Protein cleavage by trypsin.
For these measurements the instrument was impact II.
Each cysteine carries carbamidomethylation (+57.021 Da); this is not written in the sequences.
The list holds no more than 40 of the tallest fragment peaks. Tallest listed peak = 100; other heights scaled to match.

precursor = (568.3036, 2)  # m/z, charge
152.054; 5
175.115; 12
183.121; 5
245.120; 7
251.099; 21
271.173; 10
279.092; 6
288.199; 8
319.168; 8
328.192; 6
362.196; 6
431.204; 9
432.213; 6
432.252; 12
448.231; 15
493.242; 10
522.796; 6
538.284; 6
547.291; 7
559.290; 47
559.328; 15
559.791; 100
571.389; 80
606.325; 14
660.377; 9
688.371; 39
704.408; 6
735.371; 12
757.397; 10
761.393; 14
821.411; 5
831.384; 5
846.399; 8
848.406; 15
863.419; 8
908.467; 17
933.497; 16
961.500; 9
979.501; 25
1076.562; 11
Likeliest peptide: RAFALECIR
Confidence: 99%
Also possible: none found
Mods: only the fixed ones
Calculated mass: 1134.5968 Da
Intensity explained: 58%
Peaks accounted for:
152.054; 5 = ?
175.115; 12 = y_1
183.121; 5 = ?
245.120; 7 = ?
251.099; 21 = ?
271.173; 10 = y_2-NH3
279.092; 6 = ?
288.199; 8 = y_2
319.168; 8 = ?
328.192; 6 = ?
362.196; 6 = ?
431.204; 9 = y_3-NH3
432.213; 6 = ?
432.252; 12 = ?
448.231; 15 = y_3
493.242; 10 = ?
522.796; 6 = ?
538.284; 6 = ?
547.291; 7 = ?
559.290; 47 = precursor-H2O++
559.328; 15 = b_5
559.791; 100 = precursor-NH3++
571.389; 80 = ?
606.325; 14 = ?
660.377; 9 = a_6
688.371; 39 = b_6
704.408; 6 = ?
735.371; 12 = ?
757.397; 10 = ?
761.393; 14 = y_6
821.411; 5 = ?
831.384; 5 = b_7-NH3
846.399; 8 = ?
848.406; 15 = b_7
863.419; 8 = ?
908.467; 17 = y_7
933.497; 16 = a_8
961.500; 9 = b_8
979.501; 25 = y_8
1076.562; 11 = ?